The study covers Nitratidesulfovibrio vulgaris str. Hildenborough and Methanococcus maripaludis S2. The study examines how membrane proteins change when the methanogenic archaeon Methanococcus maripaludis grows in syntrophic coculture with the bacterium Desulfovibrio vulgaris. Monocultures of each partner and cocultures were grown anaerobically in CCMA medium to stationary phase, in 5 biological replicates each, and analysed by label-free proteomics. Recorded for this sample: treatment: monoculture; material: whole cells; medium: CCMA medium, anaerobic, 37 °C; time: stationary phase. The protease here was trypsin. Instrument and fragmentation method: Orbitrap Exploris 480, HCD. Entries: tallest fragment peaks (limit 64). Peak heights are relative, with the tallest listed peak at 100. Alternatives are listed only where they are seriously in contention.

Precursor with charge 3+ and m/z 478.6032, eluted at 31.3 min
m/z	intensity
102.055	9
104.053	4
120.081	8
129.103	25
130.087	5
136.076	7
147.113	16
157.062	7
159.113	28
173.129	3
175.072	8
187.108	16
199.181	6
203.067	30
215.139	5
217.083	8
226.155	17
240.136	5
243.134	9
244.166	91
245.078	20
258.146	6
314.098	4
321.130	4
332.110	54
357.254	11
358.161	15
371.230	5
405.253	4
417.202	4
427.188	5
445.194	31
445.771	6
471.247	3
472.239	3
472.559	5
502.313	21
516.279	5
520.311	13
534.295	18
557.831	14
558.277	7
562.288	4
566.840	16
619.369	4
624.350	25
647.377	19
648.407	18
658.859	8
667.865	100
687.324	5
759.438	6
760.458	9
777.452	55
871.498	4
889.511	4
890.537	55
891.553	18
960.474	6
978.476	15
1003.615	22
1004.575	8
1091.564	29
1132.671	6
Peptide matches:
1. VSDELIEKYLPK, 99%
Mods: none; Elemental formula: C66H108N14O21; Monoisotopic mass: 1432.7813 Da; Precursor mass error: +4.5 ppm; Intensity explained: 81%; Protein: A-type ATP synthase subunit B (atpB, Q6LYE6); Residues: 450-461; Taxon: Methanococcus maripaludis
Labelled peaks:
immonium E	102.055
y1-H2O	129.103
y1-NH3	130.087
immonium Y	136.076
y1	147.113
a2	159.113
internal-SD-CO	175.072
b2	187.108
internal-SD	203.067
internal-EL-CO	215.139
internal-DE-CO	217.083
y2-H2O	226.155
internal-EK-H2O	240.136
internal-EL	243.134
y2	244.166
internal-DE	245.078
internal-EK	258.146
internal-SDE-H2O	314.098
internal-SDE	332.110
y3	357.254
internal-DEL	358.161
internal-IEK	371.230
internal-KYL	405.253
internal-SDEL	445.194
y7++	445.771
internal-DELI	471.247
y8++	502.313
y4	520.311
internal-IEKY	534.295
y9-H2O++	557.831
y9++	566.840
y10++	624.350
y5	648.407
y11-H2O++	658.859
y11++	667.865
y6-H2O	759.438
y6	777.452
y7	890.537
y8	1003.615
y9	1132.671